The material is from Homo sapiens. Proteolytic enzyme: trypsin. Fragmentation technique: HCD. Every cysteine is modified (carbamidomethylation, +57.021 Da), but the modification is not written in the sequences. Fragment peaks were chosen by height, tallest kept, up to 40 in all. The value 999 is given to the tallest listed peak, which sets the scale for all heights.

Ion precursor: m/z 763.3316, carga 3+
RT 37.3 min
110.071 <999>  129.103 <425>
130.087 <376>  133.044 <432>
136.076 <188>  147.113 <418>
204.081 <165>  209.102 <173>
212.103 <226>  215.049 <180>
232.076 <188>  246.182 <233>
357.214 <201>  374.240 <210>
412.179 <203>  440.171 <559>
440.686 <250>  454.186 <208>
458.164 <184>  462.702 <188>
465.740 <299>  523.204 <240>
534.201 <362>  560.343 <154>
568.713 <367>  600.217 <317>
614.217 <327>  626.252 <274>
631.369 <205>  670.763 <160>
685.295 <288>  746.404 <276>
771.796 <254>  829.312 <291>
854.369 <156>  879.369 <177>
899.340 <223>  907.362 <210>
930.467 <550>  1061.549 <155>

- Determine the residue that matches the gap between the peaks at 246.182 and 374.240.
  The two peaks differ by 128.058; this matches glutamine (Q), residue mass 128.059.

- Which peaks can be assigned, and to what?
  147.11 y1
246.18 y2
374.24 y3
560.34 y5
746.40 y7
232.08 b2
440.17 b4
626.25 b5
907.36 b8
454.19 b8 2+
534.20 b9 2+
614.22 b10 2+
670.76 b11 2+
771.80 b12 2+
829.31 b13 2+
129.10 y1-H2O
130.09 y1-NH3
357.21 y3-NH3
930.47 y8-H2O
465.74 y8-H2O 2+
899.34 b15-H2O 2+
204.08 a2
412.18 a4
879.37 a8
209.10 int. AH
110.07 Imm-H
133.04 Imm-C(cam)

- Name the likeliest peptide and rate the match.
  ACAHWSGHCCLW[Oxidation]DASVQVK
Conf.: high

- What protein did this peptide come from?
  Uromodulin (UMOD, P07911), residues 247 to 265.

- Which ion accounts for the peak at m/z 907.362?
  m/z 907.362 = b8; the first 8 residues (ACAHWSGH), charge 1+.

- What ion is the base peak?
  m/z 110.071: Imm-H, the immonium ion of histidine.